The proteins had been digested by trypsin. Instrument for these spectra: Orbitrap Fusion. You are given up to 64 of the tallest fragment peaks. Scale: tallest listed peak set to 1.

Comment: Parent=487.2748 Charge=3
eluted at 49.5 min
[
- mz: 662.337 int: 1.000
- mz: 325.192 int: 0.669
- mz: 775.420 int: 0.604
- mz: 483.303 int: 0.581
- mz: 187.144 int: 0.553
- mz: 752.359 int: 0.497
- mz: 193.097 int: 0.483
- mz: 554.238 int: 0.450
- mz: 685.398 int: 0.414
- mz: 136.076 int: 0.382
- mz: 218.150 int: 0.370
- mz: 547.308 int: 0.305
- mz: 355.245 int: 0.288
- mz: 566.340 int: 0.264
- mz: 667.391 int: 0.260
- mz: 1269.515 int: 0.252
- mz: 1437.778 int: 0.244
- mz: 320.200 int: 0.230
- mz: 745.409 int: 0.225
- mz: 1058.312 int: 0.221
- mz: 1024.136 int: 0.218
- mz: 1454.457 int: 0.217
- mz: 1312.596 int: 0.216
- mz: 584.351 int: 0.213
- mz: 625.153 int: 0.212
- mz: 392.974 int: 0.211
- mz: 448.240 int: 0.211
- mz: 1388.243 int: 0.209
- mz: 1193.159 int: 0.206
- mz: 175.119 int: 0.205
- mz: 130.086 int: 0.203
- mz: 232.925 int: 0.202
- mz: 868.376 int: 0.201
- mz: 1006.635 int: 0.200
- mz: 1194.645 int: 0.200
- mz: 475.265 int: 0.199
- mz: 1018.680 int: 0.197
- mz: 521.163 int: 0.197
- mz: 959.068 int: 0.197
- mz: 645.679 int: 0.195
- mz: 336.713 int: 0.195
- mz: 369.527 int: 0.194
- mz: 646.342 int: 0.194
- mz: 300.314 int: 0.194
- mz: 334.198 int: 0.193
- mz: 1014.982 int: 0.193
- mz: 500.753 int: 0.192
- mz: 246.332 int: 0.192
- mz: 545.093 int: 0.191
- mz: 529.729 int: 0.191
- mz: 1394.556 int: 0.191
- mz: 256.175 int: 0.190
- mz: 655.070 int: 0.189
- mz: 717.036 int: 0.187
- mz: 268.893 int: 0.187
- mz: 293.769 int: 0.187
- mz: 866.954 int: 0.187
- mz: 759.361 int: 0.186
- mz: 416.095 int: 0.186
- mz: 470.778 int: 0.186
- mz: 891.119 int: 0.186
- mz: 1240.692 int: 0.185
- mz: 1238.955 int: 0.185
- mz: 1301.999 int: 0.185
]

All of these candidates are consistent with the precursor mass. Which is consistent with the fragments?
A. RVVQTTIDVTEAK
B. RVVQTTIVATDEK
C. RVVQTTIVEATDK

RVVQTTIDVTEAK, listed as A.

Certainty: 99%
Fragment ions:
y2 218.150
y4 448.240
y5 547.308
y6 662.337
y7 775.420
b2 256.175
b3 355.245
b4 483.303
b5 584.351
b6 685.398
y1-NH3 130.086
b5-H2O 566.340
b6-H2O 667.391
b6-H2O^2 334.198